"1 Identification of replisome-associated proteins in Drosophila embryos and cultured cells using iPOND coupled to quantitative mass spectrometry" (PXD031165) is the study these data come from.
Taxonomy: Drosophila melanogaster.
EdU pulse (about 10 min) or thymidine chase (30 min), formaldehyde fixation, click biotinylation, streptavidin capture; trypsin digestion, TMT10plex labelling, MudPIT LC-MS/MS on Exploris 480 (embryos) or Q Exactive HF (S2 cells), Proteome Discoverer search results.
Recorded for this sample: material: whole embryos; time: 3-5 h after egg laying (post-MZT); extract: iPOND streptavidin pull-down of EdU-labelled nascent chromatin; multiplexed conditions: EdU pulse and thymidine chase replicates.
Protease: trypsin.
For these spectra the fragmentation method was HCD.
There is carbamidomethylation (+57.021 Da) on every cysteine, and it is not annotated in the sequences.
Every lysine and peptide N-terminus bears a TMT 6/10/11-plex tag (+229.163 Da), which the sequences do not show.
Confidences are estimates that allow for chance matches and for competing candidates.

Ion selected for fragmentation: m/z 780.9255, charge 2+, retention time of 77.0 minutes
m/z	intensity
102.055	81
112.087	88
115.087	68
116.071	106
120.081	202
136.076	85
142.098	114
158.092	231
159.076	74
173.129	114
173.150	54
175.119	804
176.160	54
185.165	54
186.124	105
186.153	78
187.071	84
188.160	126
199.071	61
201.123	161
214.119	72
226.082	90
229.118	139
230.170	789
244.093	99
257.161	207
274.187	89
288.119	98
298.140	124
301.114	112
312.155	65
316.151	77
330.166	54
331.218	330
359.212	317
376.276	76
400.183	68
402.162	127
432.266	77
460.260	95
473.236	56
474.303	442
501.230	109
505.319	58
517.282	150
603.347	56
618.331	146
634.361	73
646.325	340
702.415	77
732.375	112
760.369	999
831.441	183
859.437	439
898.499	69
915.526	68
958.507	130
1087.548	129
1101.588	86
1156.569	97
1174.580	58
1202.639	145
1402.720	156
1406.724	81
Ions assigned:
imm E	102.055
imm R-NH3	112.087
y1-NH3	158.092
internal-TG	159.076
internal-SI-CO	173.129
y1	175.119
internal-NV-CO	186.124
internal-GE	187.071
internal-SI	201.123
internal-NV	214.119
internal-EN-H2O	226.082
internal-VE	229.118
intact tag	230.170
internal-EN	244.093
y2-NH3	257.161
y2	274.187
internal-TGE	288.119
internal-VES-H2O	298.140
internal-GEN	301.114
internal-ESI-H2O	312.155
internal-VES	316.151
internal-ESI	330.166
a1	331.218
b1	359.212
internal-GENV	400.183
internal-TGEN	402.162
a2	432.266
b2	460.260
y4	474.303
b3	517.282
y5	603.347
a4	618.331
b4	646.325
y6	702.415
a5	732.375
b5	760.369
a6	831.441
b6	859.437
y8-NH3	898.499
y8	915.526
b7	958.507
b8	1087.548
y10	1101.588
b9-H2O	1156.569
b9	1174.580
y11	1202.639
Hits: {"ETGENVVESIVR": "99%"}
Mods: only the fixed ones | Elemental formula: C63[13C]4H114N17[15N]O24 | Monoisotopic mass: 1559.8358 Da | Matched intensity: 84% | Bonds covered: 11 of 11 | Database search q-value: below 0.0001 | Protein: Staphylococcal nuclease domain-containing protein 1 (Tudor-SN, Q9W0S7) | Location: 120-131 | Order not fixed by the main ion series: none